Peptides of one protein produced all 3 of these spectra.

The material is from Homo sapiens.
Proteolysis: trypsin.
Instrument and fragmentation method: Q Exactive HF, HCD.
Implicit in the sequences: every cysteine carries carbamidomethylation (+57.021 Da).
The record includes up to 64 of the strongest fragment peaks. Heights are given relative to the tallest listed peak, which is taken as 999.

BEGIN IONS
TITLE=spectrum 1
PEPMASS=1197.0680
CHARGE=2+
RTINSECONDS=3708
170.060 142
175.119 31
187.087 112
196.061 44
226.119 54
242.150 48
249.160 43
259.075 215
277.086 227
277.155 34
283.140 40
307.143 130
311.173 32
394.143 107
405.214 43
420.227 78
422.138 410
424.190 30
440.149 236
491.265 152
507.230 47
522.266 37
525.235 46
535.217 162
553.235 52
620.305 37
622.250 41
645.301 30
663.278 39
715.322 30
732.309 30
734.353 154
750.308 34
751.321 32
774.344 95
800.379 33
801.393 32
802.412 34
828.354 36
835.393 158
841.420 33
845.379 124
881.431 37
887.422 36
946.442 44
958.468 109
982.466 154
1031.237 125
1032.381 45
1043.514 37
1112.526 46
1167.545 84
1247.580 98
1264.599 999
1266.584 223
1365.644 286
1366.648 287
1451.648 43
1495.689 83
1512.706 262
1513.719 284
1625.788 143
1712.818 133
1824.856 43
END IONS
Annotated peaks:
307.143,y2 +CK
420.227,y3 +L
491.265,y4 +A
620.305,y5 +E
734.353,y6 +N
835.393,y7 +T
982.466,y8 +F
1167.545,y10 +GQ
1264.599,y11 +P
1365.644,y12 +T
1512.706,y13 +F
1625.788,y14 +L
1712.818,y15 +S
277.086,b2 +EM[Oxidation]
440.149,b3 +Y
553.235,b4 +L
1247.580,y11-NH3
1495.689,y13-NH3
259.075,b2-H2O
422.138,b3-H2O
535.217,b4-H2O
663.278,b5-H2O
750.308,b6-H2O
525.235,a4
242.150,internal LQ
249.160,internal YL-CO
277.155,internal YL
283.140,internal PGQ
405.214,internal YLQ
424.190,internal M[Oxidation]YL
645.301,internal PGQFTN
1366.648,y12 iso1
1513.719,y13 iso1
Peptide: EM[Oxidation]YLQSLFTPGQFTNEALCK - 0.99

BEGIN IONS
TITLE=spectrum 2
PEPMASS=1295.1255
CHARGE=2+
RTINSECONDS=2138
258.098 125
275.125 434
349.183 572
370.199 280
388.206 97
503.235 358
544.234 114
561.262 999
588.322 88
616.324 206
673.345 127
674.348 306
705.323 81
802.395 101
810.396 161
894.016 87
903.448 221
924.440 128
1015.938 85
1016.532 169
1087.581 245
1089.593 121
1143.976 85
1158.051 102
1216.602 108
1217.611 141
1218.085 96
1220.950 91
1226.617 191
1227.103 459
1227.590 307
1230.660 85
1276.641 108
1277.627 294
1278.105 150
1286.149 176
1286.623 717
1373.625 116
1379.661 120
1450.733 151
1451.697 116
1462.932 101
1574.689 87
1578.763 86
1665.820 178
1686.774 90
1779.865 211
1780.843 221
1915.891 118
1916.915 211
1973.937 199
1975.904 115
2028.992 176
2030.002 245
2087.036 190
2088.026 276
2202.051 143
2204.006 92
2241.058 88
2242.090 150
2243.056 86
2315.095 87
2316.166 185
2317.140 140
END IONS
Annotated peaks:
349.183,y3 +SSR
561.262,y5 +PD
674.348,y6 +I
802.395,y7 +Q
903.448,y8 +T
1016.532,y9 +L
1087.581,y10 +A
1216.602,y11 +E
1379.661,y12 +Y
1450.733,y13 +A
1578.763,y14 +Q
1665.820,y15 +S
1779.865,y16 +N
1916.915,y17 +H
1973.937,y18 +G
2087.036,y19 +L
2202.051,y20 +D
2315.095,y21 +L
1158.051,y21++
1226.617,y22++ +H
275.125,b2 +HH
388.206,b3 +L
503.235,b4 +D
616.324,b5 +L
673.345,b6 +G
810.396,b7 +H
924.440,b8 +N
1373.625,b12
1686.774,b15 +EAL
1915.891,b17 +TQ
2028.992,b18 +I
2241.058,b20 +PD
544.234,y5-NH3
1217.611,y22-H2O++
1218.085,y22-NH3++
370.199,b3-H2O
588.322,a5
1286.623,precursor-NH3++
2030.002,b18 iso1
2088.026,y19 iso1
Peptide: HHLDLGHNSQAYEALTQIPDSSR - 0.99

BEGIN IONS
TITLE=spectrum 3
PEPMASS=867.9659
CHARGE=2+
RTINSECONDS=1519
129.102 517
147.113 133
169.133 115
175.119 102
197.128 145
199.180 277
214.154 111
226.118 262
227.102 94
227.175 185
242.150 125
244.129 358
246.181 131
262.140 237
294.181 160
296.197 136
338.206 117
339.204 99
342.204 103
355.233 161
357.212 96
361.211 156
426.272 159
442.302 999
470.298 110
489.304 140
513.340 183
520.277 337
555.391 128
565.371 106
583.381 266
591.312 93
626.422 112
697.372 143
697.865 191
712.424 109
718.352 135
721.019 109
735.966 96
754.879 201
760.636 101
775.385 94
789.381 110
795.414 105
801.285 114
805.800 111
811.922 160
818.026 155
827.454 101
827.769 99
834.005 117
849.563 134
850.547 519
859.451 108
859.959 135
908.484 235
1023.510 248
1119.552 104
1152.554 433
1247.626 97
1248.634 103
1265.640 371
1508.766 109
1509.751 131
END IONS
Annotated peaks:
147.113,y1 +K
262.140,y2 +D
361.211,y3 +V
489.304,y4 +K
908.484,y7 +YQQ
1023.510,y8 +D
1152.554,y9 +E
1265.640,y10 +L
697.372,y11++ +K
1508.766,y12 +D
754.879,y12++
227.175,b2 +IL
342.204,b3 +D
470.298,b4 +K
583.381,b5 +L
712.424,b6 +E
827.454,b7 +D
129.102,y1-H2O
244.129,y2-H2O
1247.626,y10-H2O
565.371,b5-H2O
199.180,a2
442.302,a4
555.391,a5
859.451,precursor-NH3++
357.212,internal LDK
859.959,precursor-NH3++ iso1
1248.634,y10-H2O iso1
Peptide: ILDKLEDYQQKVDK - 0.99

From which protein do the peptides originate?
Nuclear pore complex protein Nup160 (NUP160, Q12769).

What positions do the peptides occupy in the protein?
EMYLQSLFTPGQFTNEALCK (455-474), HHLDLGHNSQAYEALTQIPDSSR (1007-1029), ILDKLEDYQQKVDK (1412-1425).

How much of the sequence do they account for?
Sequence coverage is 4% (57 of 1436 residues).